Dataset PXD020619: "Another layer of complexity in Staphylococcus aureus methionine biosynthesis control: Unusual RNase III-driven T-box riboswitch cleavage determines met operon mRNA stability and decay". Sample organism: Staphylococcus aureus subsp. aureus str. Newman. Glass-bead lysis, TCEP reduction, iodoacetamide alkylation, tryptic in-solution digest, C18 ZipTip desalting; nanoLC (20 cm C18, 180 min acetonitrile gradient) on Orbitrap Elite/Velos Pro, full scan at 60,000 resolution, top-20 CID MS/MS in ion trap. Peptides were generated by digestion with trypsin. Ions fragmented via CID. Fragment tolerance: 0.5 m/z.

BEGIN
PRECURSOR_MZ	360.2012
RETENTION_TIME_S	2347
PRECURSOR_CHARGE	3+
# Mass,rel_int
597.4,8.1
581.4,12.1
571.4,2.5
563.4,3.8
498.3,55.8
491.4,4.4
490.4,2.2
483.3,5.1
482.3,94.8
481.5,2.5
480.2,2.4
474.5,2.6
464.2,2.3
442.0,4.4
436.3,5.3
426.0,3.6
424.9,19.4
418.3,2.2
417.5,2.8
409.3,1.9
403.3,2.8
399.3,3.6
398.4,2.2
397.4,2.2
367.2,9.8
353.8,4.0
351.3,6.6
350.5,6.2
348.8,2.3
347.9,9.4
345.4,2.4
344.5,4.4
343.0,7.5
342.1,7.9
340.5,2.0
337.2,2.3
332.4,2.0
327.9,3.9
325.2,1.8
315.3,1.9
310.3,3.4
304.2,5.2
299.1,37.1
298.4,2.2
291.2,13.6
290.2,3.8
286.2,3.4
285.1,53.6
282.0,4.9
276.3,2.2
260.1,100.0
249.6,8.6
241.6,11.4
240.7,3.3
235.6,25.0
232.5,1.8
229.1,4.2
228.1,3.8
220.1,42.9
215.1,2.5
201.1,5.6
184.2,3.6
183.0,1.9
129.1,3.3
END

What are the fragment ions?
| m/z | ion |
|---|---|
| 310.3 | y2 |
| 367.2 | y3 |
| 482.3 | y4 |
| 241.6 | y4++ |
| 581.4 | y5 |
| 291.2 | y5++ |
| 399.3 | b3 |
| 498.3 | b4 |
| 249.6 | b4++ |
| 597.4 | b5 |
| 299.1 | b5++ |
| 347.9 | b6-H2O++ |

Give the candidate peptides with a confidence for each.
IREVVDGYK
Conf.: 99%

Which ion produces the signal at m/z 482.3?
The signal at m/z 482.3 corresponds to y4, namely the last 4 residues (DGYK), charge 1+.